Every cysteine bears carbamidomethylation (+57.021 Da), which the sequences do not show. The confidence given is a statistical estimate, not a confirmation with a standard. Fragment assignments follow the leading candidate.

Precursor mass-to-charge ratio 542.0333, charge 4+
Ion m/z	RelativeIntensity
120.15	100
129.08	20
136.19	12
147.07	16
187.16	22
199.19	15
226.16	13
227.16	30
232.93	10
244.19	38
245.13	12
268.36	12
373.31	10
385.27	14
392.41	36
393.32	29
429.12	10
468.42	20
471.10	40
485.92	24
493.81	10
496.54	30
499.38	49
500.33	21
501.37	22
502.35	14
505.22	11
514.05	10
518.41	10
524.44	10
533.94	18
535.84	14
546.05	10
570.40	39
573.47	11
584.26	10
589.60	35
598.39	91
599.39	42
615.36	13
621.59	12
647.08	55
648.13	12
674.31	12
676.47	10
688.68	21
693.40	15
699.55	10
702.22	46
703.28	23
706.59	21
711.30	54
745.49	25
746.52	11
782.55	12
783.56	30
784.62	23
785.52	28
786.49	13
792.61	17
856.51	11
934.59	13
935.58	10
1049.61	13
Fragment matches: 147.07 -> y1 | 244.19 -> y2 | 693.40 -> y7 | 496.54 -> y10 2+ | 589.60 -> y12 2+ | 647.08 -> y13 2+ | 711.30 -> y14 2+ | 385.27 -> b3 | 598.39 -> b5 | 745.49 -> b6 | 373.31 -> b6 2+ | 785.52 -> b14 2+ | 227.16 -> y2-NH3 | 676.47 -> y7-NH3 | 856.51 -> b7-NH3 | 570.40 -> a5 | 499.38 -> y5 or b4 | 120.15 -> imm F | 599.39 -> b5 13C | 746.52 -> b6 13C
Proposed peptide: RIDNVFQDGEAARPPSPAPK
Estimated probability: 99%
PTMs: none | Formula: C94H149N29O30 | Protein match: Uncharacterized protein (TGME49_278720, S8G199) | Location: 493-512 | Organism: Toxoplasma gondii | Precursor neutral mass: 2164.104 Da | Order not fixed by the main ion series: R1-D3, N4-V5, G9-E10, A11-R13, P15-A18

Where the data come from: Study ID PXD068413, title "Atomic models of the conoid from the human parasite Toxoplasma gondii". Sample: Toxoplasma gondii. Proteins were proteolysed with trypsin. MS used: Orbitrap Eclipse. MS2 resolution: low (0.5 m/z tolerance).